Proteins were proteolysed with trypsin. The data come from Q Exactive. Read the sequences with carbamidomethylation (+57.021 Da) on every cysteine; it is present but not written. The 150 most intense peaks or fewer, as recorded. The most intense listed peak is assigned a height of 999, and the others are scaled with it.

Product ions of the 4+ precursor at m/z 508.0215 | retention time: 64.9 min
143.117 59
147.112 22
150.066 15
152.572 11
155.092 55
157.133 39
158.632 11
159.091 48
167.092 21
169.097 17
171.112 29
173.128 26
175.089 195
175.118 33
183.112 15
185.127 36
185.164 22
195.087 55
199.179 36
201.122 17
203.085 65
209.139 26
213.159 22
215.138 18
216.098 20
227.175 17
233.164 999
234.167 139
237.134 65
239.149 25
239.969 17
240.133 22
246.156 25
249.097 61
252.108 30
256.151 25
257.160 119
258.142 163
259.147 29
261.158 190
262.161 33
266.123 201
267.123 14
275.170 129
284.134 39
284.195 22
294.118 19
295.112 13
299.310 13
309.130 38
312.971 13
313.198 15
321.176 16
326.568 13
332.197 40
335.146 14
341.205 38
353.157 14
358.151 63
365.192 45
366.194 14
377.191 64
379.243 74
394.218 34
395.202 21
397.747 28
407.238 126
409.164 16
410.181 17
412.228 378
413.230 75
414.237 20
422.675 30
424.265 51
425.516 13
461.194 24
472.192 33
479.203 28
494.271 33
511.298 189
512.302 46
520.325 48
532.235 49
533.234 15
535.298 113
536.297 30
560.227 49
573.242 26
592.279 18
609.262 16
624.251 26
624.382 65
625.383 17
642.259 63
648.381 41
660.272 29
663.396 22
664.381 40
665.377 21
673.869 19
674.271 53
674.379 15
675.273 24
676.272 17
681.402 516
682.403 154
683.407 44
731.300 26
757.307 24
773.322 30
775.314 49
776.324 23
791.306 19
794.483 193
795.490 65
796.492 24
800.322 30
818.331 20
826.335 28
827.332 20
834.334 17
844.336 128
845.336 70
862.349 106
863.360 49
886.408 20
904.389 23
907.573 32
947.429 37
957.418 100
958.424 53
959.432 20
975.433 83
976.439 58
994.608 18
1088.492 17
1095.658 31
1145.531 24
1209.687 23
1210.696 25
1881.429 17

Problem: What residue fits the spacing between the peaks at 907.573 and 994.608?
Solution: The separation is 87.035, consistent with serine (S) at residue mass 87.032.

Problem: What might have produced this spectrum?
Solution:
1) FIAMYGHNTSLLGLVHQK, 99%

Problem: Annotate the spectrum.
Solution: 147.11 = y1, 275.17 = y2, 412.23 = y3, 511.30 = y4, 256.15 = y4++, 624.38 = y5, 681.40 = y6, 341.21 = y6++, 794.48 = y7, 397.75 = y7++, 907.57 = y8, 994.61 = y9, 1095.66 = y10, 1209.69 = y11, 673.87 = y12++, 261.16 = b2, 332.20 = b3, 257.16 = y2-H2O, 258.14 = y2-NH3, 394.22 = y3-H2O, 395.20 = y3-NH3, 494.27 = y4-NH3, 664.38 = y6-NH3, 233.16 = a2, 143.12 = LG-CO internal, 157.13 = IA-CO internal, 167.09 = GH-CO internal, 171.11 = LG internal, 173.13 = SL-CO internal, 175.09 = AM-CO internal, 183.11 = SL-H2O internal, 185.13 = IA internal, 185.16 = LV-CO internal, 195.09 = GH internal, 199.18 = LL-CO internal, 201.12 = SL internal, 203.09 = AM internal, 209.14 = VH-CO internal, 213.16 = LV internal, 216.10 = NT internal, 227.18 = LL internal, 237.13 = VH internal, 252.11 = HN internal, 266.12 = HQ internal, 284.20 = LLG internal, 295.11 = MY internal, 309.13 = GHN internal, 335.15 = HNT-H2O internal, 353.16 = HNT internal, 358.15 = YGH internal, 365.19 = VHQ internal, 407.24 = GLVH internal, 472.19 = YGHN internal, 234.17 = a2 isotope, 259.15 = y2-NH3 isotope, 262.16 = b2 isotope, 366.19 = VHQ internal isotope, 413.23 = y3 isotope, 414.24 = y3 2nd isotope, 512.30 = y4 isotope, 625.38 = y5 isotope, 682.40 = y6 isotope, 683.41 = y6 2nd isotope, 795.49 = y7 isotope, 796.49 = y7 2nd isotope, 1210.70 = y11 isotope

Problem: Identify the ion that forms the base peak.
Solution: m/z 233.164: a2, the first 2 residues (FI), charge 1+, minus CO.

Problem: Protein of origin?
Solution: Uncharacterized protein (NITMOv2_3779, A0A0K2GGT6), residues 138 to 155.